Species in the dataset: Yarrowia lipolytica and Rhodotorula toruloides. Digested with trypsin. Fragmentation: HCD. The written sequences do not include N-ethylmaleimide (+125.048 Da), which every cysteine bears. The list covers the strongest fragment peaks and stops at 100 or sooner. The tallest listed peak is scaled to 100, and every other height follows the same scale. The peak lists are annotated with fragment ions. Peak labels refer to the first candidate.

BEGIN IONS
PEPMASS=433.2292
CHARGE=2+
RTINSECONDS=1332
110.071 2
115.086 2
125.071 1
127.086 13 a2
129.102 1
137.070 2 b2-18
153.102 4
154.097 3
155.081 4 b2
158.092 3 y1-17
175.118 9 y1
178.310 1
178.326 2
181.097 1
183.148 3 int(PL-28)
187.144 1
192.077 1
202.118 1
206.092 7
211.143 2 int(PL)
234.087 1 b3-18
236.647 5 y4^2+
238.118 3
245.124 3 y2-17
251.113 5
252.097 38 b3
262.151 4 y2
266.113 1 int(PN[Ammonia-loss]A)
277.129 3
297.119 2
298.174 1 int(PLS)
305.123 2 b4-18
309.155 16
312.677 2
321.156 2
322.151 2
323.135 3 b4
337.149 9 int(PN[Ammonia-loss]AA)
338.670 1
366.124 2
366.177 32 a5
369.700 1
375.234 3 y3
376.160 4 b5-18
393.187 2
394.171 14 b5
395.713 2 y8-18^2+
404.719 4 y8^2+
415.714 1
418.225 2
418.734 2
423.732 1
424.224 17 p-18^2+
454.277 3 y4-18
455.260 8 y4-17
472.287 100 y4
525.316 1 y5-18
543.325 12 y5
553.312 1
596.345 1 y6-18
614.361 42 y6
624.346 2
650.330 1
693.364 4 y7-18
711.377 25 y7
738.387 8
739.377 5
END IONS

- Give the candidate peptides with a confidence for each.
  GPN[Ammonia-loss]AAPLSR
Chance of being right: 90%